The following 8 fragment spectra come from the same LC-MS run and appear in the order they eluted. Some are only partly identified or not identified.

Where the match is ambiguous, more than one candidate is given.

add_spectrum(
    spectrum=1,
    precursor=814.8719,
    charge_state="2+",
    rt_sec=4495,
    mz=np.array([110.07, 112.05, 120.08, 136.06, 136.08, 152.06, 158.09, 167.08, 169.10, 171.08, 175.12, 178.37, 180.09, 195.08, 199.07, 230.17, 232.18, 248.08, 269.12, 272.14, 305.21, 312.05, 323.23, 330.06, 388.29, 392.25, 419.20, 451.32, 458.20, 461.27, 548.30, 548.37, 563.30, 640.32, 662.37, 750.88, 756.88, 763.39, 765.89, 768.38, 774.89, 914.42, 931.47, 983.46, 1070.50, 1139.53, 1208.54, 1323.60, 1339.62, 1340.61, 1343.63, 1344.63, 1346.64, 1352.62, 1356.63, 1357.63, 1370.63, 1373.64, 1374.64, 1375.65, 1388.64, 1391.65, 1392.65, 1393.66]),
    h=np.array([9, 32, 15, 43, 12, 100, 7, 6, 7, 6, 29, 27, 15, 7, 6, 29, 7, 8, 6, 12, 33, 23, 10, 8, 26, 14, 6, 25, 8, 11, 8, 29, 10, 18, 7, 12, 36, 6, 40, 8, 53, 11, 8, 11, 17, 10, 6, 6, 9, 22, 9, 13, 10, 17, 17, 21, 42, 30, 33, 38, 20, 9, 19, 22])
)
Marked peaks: 120.08 is immonium F; 158.09 is y1-NH3; 175.12 is y1; 272.14 is y2-NH3; 305.21 is intact tag; 392.25 is b1; 419.20 is y3-NH3; 461.27 is b2-H3PO4; 548.30 is b3-H3PO4; 640.32 is y5; 763.39 is b5-H3PO4; 765.89 is parent-H3PO4^2; 768.38 is y6; 1070.50 is y9; 1139.53 is y10-H3PO4
Peptide candidates:
* (+304.21)-SS(+79.97)SSQQGFFNR: 0.95
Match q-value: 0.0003
Organism: Mus musculus

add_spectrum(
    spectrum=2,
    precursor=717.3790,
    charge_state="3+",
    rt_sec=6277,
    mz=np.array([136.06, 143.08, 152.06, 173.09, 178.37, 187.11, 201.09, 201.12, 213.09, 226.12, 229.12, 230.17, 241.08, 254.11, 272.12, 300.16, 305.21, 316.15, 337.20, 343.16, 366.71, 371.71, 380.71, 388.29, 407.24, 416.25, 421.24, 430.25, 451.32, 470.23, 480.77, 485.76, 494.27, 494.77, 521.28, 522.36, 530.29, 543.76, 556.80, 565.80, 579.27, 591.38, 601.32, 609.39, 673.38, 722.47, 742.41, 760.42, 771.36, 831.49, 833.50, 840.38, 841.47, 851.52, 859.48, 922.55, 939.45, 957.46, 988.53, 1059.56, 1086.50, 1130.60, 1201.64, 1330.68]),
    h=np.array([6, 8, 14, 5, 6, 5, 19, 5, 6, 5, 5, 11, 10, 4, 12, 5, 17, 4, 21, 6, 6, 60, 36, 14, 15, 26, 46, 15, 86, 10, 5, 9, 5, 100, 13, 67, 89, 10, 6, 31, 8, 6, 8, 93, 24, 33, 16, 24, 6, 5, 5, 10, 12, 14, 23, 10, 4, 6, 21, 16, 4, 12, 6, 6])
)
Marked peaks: 143.08 is int(AA); 173.09 is int(EA-CO); 187.11 is int(SV); 201.09 is int(EA); 201.12 is int(LS); 229.12 is int(VE); 241.08 is b2-H3PO4; 254.11 is int(EAA-H2O); 272.12 is int(EAA); 300.16 is int(VEA); 305.21 is intact tag; 316.15 is int(SVE); 337.20 is b3-H3PO4^2; 343.16 is int(EAAA); 380.71 is b4-H3PO4^2; 430.25 is b5-H3PO4^2; 451.32 is y1; 470.23 is b5-H2O^2; 494.77 is b6-H3PO4^2; 522.36 is y2; 530.29 is b7-H3PO4^2; 543.76 is b6^2; 565.80 is b8-H3PO4^2; 579.27 is b7^2; 591.38 is y3-H2O; 601.32 is b9-H3PO4^2; 609.39 is y3; 673.38 is b3-H3PO4; 722.47 is y4; 760.42 is b4-H3PO4; 771.36 is b3; 833.50 is y5-H2O; 840.38 is b4-H2O; 851.52 is y5; 859.48 is b5-H3PO4; 922.55 is y6; 939.45 is b5-H2O; 957.46 is b5; 988.53 is b6-H3PO4; 1059.56 is b7-H3PO4; 1086.50 is b6; 1130.60 is b8-H3PO4; 1201.64 is b9-H3PO4; 1330.68 is b10-H3PO4
Peptide candidates:
* (+42.01)-S(+79.97)EK(+304.21)SVEAAAELSAK(+304.21): 0.99
Organism: Mus musculus

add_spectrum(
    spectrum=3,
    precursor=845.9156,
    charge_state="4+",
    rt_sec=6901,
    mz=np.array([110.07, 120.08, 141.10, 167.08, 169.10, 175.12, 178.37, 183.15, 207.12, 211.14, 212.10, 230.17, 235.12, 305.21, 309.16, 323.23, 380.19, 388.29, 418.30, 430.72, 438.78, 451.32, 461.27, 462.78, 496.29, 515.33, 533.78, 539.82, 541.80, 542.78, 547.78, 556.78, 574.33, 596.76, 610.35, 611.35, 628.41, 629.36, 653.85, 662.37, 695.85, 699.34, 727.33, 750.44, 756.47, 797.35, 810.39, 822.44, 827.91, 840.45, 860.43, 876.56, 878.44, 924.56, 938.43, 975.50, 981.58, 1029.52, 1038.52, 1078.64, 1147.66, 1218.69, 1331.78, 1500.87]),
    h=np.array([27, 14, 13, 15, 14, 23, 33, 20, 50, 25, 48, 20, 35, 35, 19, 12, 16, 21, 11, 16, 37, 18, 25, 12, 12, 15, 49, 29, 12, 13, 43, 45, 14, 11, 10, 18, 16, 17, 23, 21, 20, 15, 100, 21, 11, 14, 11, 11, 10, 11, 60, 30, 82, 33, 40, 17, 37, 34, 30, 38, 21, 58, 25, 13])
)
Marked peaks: 110.07 is immonium H; 175.12 is y1; 305.21 is intact tag; 418.30 is b1; 438.78 is y5^2; 496.29 is y6^2; 547.78 is b7-H2O^2; 556.78 is b7^2; 653.85 is y9^2; 662.37 is b3; 810.39 is y12-H3PO4^2; 860.43 is b5-H2O; 876.56 is y5; 878.44 is b5; 975.50 is b6; 1029.52 is y16-H3PO4^2
Peptide candidates:
* (+304.21)-IEDSEPHIPLIDDT(+79.97)DAEDDAPTK(+304.21)R: 0.80
* (+304.21)-IEDS(+79.97)EPHIPLIDDTDAEDDAPTK(+304.21)R: 0.10
The doubt is over which residue is modified.
Organism: Mus musculus

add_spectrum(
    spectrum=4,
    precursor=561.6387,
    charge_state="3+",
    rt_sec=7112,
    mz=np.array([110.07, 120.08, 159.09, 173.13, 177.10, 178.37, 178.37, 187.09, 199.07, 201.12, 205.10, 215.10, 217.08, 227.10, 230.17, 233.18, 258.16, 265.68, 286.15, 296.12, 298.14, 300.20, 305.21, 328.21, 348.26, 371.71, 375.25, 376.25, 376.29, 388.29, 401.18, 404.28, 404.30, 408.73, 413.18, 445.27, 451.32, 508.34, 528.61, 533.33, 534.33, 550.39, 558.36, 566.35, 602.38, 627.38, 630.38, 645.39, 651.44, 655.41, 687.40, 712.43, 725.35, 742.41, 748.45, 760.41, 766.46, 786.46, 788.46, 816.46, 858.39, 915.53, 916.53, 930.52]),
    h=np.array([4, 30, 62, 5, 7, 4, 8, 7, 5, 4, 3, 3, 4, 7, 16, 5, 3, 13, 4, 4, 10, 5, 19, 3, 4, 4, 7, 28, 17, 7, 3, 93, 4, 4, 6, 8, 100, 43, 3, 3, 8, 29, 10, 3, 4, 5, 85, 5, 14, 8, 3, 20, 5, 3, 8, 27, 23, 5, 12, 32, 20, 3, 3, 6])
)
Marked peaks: 120.08 is immonium F; 305.21 is intact tag; 328.21 is y3^2; 348.26 is a1; 376.25 is b1; 445.27 is b2-H3PO4; 451.32 is y1; 508.34 is y2; 558.36 is b3-H3PO4; 645.39 is b4-H3PO4; 655.41 is y3; 712.43 is y4; 725.35 is b4-H2O; 760.41 is b5-H3PO4; 858.39 is b5; 930.52 is b7-H3PO4
Peptide candidates:
* (+304.21)-AS(+79.97)LSDIGFGK(+304.21): 0.95
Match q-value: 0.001
Organism: Mus musculus
Probable second peptide in the scan: (+304.21)-VPEWVDTVK(+304.21) [z=3] - 550.39 is y2; 630.38 is b3; 651.44 is y3; 766.46 is y4; 816.46 is b4; 915.53 is b5

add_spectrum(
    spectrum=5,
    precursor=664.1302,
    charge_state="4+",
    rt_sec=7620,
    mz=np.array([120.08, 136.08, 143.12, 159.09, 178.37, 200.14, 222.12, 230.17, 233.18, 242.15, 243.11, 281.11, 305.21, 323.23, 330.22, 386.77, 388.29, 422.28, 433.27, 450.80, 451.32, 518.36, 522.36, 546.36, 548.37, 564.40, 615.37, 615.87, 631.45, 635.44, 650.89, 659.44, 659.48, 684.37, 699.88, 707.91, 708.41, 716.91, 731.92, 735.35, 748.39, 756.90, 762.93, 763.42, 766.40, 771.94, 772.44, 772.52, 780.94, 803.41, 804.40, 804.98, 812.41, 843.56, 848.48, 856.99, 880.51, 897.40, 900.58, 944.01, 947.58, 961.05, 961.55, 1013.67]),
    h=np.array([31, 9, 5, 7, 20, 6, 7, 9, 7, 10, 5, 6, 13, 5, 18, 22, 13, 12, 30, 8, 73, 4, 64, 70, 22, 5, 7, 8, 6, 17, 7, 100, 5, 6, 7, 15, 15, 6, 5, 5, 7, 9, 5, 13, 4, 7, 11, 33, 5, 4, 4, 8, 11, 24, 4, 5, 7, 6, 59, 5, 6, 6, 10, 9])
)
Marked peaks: 242.15 is int(LQ); 243.11 is int(QN); 305.21 is intact tag; 433.27 is b1; 451.32 is y1; 518.36 is a2; 522.36 is y2; 546.36 is b2; 615.37 is y9-H3PO4^2; 615.87 is y9-H3PO4^2 isotope; 631.45 is a3; 635.44 is y3; 650.89 is y10-H3PO4^2; 659.44 is b3; 699.88 is y10^2; 707.91 is y11-H3PO4^2; 708.41 is y11-H3PO4^2 isotope; 748.39 is y11-NH3^2; 756.90 is y11^2; 771.94 is y12-H3PO4^2; 772.44 is y12-H3PO4^2 isotope; 772.52 is b4; 804.98 is b13-H3PO4^2; 812.41 is y12-NH3^2; 843.56 is b5; 856.99 is y14-H3PO4^2; 900.58 is b6; 944.01 is b15-H2O^2; 947.58 is y6; 961.05 is b16-H3PO4^2; 961.55 is b16-H3PO4^2 isotope; 1013.67 is b7
Peptide candidates:
* (+304.21)-QLLLAGLQNAGRS(+79.97)PTNLAK(+304.21): 0.98
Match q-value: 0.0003

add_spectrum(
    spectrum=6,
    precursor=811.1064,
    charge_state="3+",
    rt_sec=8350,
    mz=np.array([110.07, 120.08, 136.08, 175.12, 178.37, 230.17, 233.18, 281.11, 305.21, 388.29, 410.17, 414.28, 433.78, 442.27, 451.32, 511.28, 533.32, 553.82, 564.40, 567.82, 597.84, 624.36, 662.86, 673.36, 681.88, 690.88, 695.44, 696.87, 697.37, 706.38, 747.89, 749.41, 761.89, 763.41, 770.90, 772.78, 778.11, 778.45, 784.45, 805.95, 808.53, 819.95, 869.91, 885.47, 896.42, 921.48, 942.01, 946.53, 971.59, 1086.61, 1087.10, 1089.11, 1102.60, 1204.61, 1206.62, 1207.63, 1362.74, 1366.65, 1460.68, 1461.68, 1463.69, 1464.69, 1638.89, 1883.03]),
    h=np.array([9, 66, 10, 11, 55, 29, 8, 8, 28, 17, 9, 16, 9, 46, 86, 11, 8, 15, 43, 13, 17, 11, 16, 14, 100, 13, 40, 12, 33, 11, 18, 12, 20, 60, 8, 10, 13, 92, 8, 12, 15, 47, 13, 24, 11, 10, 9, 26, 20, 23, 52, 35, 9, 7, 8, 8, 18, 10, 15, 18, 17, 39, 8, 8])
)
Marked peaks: 110.07 is immonium H; 136.08 is immonium Y; 305.21 is intact tag; 414.28 is a1; 442.27 is b1; 451.32 is y1; 511.28 is b6-H3PO4^2; 564.40 is y2; 567.82 is b7-H3PO4^2; 624.36 is b8-H3PO4^2; 681.88 is b9-H3PO4^2; 695.44 is y3; 763.41 is b10-H3PO4^2; 778.45 is parent-H3PO4^3; 808.53 is y4; 819.95 is b11-H3PO4^2; 885.47 is b12-H3PO4^2; 942.01 is b13-H3PO4^2; 946.53 is y13-H3PO4^2; 971.59 is y5; 1086.61 is y6; 1362.74 is b9-H3PO4; 1638.89 is b11-H3PO4; 1883.03 is b13-H3PO4
Peptide candidates:
* (+304.21)-HPS(+79.97)REQLIDYLMLK(+304.21): 0.99
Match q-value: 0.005
Organism: Mus musculus

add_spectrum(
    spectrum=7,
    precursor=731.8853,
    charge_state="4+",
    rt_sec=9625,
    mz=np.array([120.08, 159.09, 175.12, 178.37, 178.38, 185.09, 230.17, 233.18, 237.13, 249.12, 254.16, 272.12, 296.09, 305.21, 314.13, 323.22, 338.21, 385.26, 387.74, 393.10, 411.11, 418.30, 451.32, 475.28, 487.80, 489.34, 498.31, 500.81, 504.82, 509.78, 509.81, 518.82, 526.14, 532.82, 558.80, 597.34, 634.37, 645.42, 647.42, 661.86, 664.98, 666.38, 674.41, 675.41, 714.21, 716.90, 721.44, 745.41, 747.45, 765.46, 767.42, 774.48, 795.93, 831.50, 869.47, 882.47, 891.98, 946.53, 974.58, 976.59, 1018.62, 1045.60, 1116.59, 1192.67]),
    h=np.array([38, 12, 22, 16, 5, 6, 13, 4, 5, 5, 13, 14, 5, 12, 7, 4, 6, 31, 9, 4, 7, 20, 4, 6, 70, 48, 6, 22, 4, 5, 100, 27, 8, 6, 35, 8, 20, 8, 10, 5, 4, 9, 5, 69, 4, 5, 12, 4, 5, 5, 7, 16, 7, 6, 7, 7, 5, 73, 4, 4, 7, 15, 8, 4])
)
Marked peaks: 120.08 is immonium F; 159.09 is immonium W; 175.12 is y1; 249.12 is int(FT); 254.16 is int(PR); 272.12 is int(VGD); 305.21 is intact tag; 314.13 is int(PTD); 385.26 is y3; 418.30 is b1; 489.34 is b2; 509.81 is y9-H3PO4^2; 558.80 is y9^2; 647.42 is a3; 666.38 is y12-H3PO4^2; 675.41 is b3; 716.90 is y13-H3PO4^2; 765.46 is y7-H3PO4; 767.42 is y14-H3PO4^2; 774.48 is b4; 831.50 is b5; 946.53 is b6; 1018.62 is y9-H3PO4; 1045.60 is b7; 1116.59 is y9; 1192.67 is b8
Peptide candidates:
* (+304.21)-LAWVGDVFTTTPTDPRPLTS(+79.97)PLR: 0.90
* (+304.21)-LAWVGDVFTTTPTDPRPLT(+79.97)SPLR: 0.10
The doubt is over which residue is modified.
Organism: Mus musculus

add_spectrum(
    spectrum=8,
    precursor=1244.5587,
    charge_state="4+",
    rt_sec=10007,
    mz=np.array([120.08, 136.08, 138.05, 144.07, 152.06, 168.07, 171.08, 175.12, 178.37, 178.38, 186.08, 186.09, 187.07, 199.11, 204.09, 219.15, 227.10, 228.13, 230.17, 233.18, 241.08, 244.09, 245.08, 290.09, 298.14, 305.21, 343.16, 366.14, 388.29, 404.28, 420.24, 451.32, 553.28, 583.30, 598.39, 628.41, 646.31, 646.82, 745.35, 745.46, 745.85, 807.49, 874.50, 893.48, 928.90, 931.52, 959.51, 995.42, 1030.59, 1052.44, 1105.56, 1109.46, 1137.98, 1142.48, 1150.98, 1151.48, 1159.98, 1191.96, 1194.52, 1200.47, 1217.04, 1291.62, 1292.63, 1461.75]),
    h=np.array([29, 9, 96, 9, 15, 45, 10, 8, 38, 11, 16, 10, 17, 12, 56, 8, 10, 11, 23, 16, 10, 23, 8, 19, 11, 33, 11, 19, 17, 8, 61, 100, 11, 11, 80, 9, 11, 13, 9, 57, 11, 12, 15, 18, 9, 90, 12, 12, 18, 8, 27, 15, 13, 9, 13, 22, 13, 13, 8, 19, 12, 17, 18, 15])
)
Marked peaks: 120.08 is immonium F; 136.08 is immonium Y; 186.09 is int(QG); 187.07 is int(DA); 228.13 is int(VQ); 244.09 is int(DQ); 305.21 is intact tag; 343.16 is int(DQV); 420.24 is b1; 451.32 is y1; 553.28 is b7^2; 583.30 is b2; 598.39 is y2; 646.31 is b9^2; 646.82 is b9^2 isotope; 745.35 is b11-H3PO4^2; 745.46 is y3; 745.85 is b11-H3PO4^2 isotope; 874.50 is y4; 893.48 is b5; 931.52 is y5; 1030.59 is y6; 1105.56 is b7; 1291.62 is b9; 1292.63 is b9 isotope; 1461.75 is y10
Peptide candidates:
* (+304.21)-DYGPRPDADS(+79.97)ESDNS(+79.97)DNNTIFVQGLGEGVSTDQVGEFFK(+304.21): 0.30
* (+304.21)-DYGPRPDADS(+79.97)ES(+79.97)DNSDNNTIFVQGLGEGVSTDQVGEFFK(+304.21): 0.20
* (+304.21)-DYGPRPDADS(+79.97)ESDNSDNNT(+79.97)IFVQGLGEGVSTDQVGEFFK(+304.21): 0.20
* (+304.21)-DYGPRPDADSES(+79.97)DNS(+79.97)DNNTIFVQGLGEGVSTDQVGEFFK(+304.21): 0.05
The doubt is over which residue is modified.

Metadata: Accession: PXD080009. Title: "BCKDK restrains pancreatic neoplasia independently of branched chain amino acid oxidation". organism=Mus musculus. Pancreas ground under liquid nitrogen, lysed with SDC, S-trap tryptic digestion, TMTpro 16-plex labelling, Fe-NTA phosphopeptide enrichment, nanoLC Orbitrap Fusion Lumos with FAIMS, DDA hrMS2. The sample: material: pancreas tissue; extract: phosphopeptide enrichment (Fe-NTA). The protease here was trypsin. Acquired on Orbitrap Fusion Lumos with HCD.